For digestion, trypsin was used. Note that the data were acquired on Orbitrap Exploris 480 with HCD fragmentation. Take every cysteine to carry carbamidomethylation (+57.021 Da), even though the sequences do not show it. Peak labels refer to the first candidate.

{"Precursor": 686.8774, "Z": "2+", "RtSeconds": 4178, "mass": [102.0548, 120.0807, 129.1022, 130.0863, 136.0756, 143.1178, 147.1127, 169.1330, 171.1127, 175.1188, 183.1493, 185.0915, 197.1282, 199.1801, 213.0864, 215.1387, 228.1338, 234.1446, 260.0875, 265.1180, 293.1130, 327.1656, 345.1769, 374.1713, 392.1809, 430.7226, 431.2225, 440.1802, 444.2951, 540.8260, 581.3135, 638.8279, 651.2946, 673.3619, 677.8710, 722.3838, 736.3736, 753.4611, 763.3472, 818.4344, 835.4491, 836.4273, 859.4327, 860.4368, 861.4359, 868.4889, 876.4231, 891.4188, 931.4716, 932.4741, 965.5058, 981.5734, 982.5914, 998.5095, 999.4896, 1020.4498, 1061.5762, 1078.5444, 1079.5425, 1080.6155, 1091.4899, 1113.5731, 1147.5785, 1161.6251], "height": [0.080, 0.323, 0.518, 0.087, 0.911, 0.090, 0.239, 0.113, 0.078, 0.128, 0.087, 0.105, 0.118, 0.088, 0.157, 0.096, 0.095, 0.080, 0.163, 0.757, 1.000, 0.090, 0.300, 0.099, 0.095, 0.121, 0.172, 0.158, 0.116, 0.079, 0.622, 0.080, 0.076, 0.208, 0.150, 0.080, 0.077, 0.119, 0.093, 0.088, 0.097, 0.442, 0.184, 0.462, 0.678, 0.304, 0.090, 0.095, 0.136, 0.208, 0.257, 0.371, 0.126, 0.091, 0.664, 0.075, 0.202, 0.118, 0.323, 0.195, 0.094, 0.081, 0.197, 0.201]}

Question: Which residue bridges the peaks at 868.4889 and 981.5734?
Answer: Observed difference: 113.0845. Matching residue: leucine or isoleucine (L/I). Residue mass: 113.0841.

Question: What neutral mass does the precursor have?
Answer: Evaluating 2 × (m/z − 1.00728) gives 1371.740 Da.

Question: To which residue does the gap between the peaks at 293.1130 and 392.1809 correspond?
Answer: The gap amounts to 99.0679; the matching residue is valine (V) at residue mass 99.0684.

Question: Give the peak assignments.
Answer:
* 147.1127 = y1 +K
* 753.4611 = y7
* 868.4889 = y8 +D
* 981.5734 = y9 +L
* 540.8260 = y10²⁺ +V
* 293.1130 = b2 +EY
* 392.1809 = b3 +V
* 129.1022 = y1-H2O
* 130.0863 = y1-NH3
* 374.1713 = b3-H2O
* 102.0548 = a1
* 265.1180 = a2
* 677.8710 = prec-H2O²⁺
* 136.0756 = Imm-Y

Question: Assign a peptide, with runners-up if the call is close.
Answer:
1. EYVLDATHAILK, probability 98%